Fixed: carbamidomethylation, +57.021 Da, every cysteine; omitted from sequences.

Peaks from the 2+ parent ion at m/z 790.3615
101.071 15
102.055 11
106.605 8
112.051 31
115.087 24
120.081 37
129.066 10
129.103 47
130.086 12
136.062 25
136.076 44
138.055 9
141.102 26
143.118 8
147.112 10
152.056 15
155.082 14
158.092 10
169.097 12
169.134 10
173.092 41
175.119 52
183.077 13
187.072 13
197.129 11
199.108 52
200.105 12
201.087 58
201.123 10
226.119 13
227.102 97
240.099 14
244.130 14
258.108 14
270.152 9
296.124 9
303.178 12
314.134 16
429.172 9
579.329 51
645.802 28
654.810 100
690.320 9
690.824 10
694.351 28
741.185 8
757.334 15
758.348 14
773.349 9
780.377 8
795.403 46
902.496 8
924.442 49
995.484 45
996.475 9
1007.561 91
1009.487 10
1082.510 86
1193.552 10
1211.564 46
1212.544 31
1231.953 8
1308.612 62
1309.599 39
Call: EAAPESAETDYLAGR
Est. probability: 99%
Modified residues: none; Chemical formula: C66H102N18O27; Monoisotopic mass: 1578.7162 Da; Intensity explained: 64%; Cleavages seen: 11 of 14; Specificity: one end was not made by the enzyme
Matched peaks: y1 (175.119), y3 (303.178), y5 (579.329), y6 (694.351), y7 (795.403), y8 (924.442), y9 (995.484), y10 (1082.510), y11 (1211.564), y12 (1308.612), y12²⁺ (654.810), y13²⁺ (690.320), b2 (201.087), y1-NH3 (158.092), y11-H2O (1193.552), y12-H2O²⁺ (645.802), b2-H2O (183.077), a1 (102.055), a2 (173.092), a3 (244.130), int. AG-CO (101.071), int. AG (129.066), int. AP-CO (141.102), int. AP (169.097), int. PE-CO (199.108), int. PE (227.102), int. PES-H2O (296.124), int. PES (314.134), immonium Y (136.076), y13²⁺ iso1 (690.824)

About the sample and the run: Derived from Chlorella vulgaris. The study compares protein extraction from the green alga Chlorella vulgaris by classical microwave treatment and by a self-developed spark discharge (plasma), and looks at protein modifications to judge which method is gentler. Proteins were recovered from the supernatant and the pellet, processed either directly after treatment or after 2 h incubation on ice. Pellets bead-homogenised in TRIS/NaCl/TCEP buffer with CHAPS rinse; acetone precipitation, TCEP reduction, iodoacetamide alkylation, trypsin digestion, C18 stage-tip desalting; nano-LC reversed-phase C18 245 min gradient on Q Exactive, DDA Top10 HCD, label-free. Experimental condition: material: whole cells; treatment: spark discharge; extract: pellet; time: directly processed. Enzymatic digestion was performed using trypsin. Fragmentation was carried out by HCD, with Q Exactive as the instrument.